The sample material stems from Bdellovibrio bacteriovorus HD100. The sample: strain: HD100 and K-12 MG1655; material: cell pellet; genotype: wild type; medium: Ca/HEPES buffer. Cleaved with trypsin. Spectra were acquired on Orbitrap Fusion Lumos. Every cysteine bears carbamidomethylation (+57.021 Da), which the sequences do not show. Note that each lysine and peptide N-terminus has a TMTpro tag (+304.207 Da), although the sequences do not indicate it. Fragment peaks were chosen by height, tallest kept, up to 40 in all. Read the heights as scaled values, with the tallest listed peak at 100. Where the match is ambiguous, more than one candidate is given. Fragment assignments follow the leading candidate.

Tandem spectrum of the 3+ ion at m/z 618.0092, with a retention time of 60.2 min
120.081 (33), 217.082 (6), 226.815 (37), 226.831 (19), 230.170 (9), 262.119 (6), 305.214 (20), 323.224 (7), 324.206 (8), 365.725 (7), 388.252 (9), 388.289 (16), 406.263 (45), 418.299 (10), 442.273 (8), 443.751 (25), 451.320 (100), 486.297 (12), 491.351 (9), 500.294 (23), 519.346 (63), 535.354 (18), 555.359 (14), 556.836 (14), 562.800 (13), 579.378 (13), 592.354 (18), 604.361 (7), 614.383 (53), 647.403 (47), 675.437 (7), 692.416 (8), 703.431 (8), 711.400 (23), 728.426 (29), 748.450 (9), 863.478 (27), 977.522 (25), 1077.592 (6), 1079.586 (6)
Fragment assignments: y1 at 451.320 | y2 at 614.383 | y3 at 728.426 | b1 at 406.263 | b2 at 519.346 | b3 at 647.403 | b4 at 748.450 | b5 at 863.478 | b6 at 977.522 | y3-NH3 at 711.400 | a2 at 491.351 | int. TD at 217.082 | int. NF at 262.119 | imm. F at 120.081 | tag ion at 305.214
Rank 1: TLQTDNFNYK (99%)
PTMs: only the fixed ones | Molecular formula: C71[13C]14H132N16[15N]4O25 | Intensity explained: 60% | Cleavages seen: 9 of 9 | From protein: Penicillin G acylase (Bd2313, Q6MKS0) | Residues: 498-507 | Taxon: Bdellovibrio bacteriovorus | Order taken from the database: none